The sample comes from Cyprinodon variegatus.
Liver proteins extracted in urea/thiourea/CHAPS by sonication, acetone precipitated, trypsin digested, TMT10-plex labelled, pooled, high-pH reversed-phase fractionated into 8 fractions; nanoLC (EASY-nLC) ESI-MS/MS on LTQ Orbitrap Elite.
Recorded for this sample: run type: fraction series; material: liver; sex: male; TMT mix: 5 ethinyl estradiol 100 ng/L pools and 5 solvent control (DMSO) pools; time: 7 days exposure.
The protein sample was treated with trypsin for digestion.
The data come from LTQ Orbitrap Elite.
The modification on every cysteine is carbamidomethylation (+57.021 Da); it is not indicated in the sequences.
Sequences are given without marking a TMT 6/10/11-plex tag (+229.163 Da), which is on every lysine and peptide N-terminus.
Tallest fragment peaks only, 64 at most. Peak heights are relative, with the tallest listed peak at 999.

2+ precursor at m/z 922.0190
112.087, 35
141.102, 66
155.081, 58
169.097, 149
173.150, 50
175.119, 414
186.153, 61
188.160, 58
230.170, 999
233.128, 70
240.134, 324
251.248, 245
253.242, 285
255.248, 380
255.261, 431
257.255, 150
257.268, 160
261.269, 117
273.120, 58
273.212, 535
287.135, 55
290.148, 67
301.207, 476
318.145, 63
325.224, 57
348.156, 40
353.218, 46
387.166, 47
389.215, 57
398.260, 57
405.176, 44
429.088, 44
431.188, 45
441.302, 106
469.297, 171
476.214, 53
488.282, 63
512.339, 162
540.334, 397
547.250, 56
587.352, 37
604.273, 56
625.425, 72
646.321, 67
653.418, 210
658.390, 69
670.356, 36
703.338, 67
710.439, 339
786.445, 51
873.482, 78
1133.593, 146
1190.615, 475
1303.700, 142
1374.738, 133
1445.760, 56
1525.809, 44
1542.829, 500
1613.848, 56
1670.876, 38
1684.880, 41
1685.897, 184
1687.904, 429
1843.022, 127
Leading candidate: APAAIGPYSQAVVVDR
Reliability: 99%
Molecular formula: C80[13C]4H136N21[15N]O24; Bonds covered: 14 of 15; Measured neutral mass: 1842.023 Da; Order not shown by the fragments: P7-Y8
Peak assignments:
112.087, 35 R-NH3 immonium
141.102, 66 int(PA-CO)
155.081, 58 int(GP)
169.097, 149 int(PA)
173.150, 50 unassigned
175.119, 414 y1+
186.153, 61 unassigned
188.160, 58 unassigned
230.170, 999 cleaved tag
233.128, 70 unassigned
240.134, 324 int(PAA)
251.248, 245 unassigned
253.242, 285 unassigned
255.248, 380 unassigned
255.261, 431 unassigned
257.255, 150 unassigned
257.268, 160 unassigned
261.269, 117 unassigned
273.120, 58 y2-NH3+
273.212, 535 a1+
287.135, 55 int(SQA)
290.148, 67 y2+
301.207, 476 b1+
318.145, 63 int(GPY)
325.224, 57 unassigned
348.156, 40 int(PYS)
353.218, 46 int(PAAI)
387.166, 47 unassigned
389.215, 57 y3+
398.260, 57 b2+
405.176, 44 int(GPYS)
429.088, 44 unassigned
431.188, 45 unassigned
441.302, 106 a3+
469.297, 171 b3+
476.214, 53 int(PYSQ)
488.282, 63 y4+
512.339, 162 a4+
540.334, 397 b4+
547.250, 56 int(PYSQA)
587.352, 37 y5+
604.273, 56 unassigned
625.425, 72 a5+
646.321, 67 int(PYSQAV)
653.418, 210 b5+
658.390, 69 y6+
670.356, 36 unassigned
703.338, 67 unassigned
710.439, 339 b6+
786.445, 51 y7+
873.482, 78 y8+
1133.593, 146 y10+
1190.615, 475 y11+
1303.700, 142 y12+
1374.738, 133 y13+
1445.760, 56 unassigned
1525.809, 44 y15-NH3+
1542.829, 500 y15+
1613.848, 56 unassigned
1670.876, 38 unassigned
1684.880, 41 unassigned
1685.897, 184 unassigned
1687.904, 429 unassigned
1843.022, 127 p+